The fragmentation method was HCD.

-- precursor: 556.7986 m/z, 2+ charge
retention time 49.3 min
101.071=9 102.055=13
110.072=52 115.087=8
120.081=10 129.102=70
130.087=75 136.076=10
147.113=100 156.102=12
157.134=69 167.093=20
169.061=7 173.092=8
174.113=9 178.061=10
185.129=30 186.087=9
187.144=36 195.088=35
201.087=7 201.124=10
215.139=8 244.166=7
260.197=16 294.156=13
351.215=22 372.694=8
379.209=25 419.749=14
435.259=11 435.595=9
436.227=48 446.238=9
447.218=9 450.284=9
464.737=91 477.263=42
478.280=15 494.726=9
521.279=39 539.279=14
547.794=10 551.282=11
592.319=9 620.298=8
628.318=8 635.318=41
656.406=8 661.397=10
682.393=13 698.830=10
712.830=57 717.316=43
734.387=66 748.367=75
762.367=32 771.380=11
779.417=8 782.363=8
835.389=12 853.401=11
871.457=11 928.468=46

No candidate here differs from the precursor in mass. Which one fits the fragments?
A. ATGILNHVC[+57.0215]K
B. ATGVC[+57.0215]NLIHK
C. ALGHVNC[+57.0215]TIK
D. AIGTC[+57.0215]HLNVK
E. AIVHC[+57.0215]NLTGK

C
Matching b and y ions: 3 for A, 3 for B, 13 for C, 7 for D and 5 for E.

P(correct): 99%
Fragment assignments: 147.113 y(1); 464.737 y(8)++; 130.087 y(1)-NH3; 129.102 y(1)-H2O; 157.134 a(2); 734.387 y(6); 110.072 immonium H; 436.227 y(7)++; 928.468 y(8); 635.318 y(5); 521.279 y(4); 187.144 internal TI-CO; 195.088 internal GH; 185.129 b(2); 379.209 b(4); 351.215 a(4); 167.093 internal GH-CO; 260.197 y(2); 478.280 b(5); 294.156 internal GHV; 835.389 b(8)-H2O; 853.401 b(8); 547.794 precursor-H2O++; 450.284 a(5); 592.319 b(6); 215.139 internal TI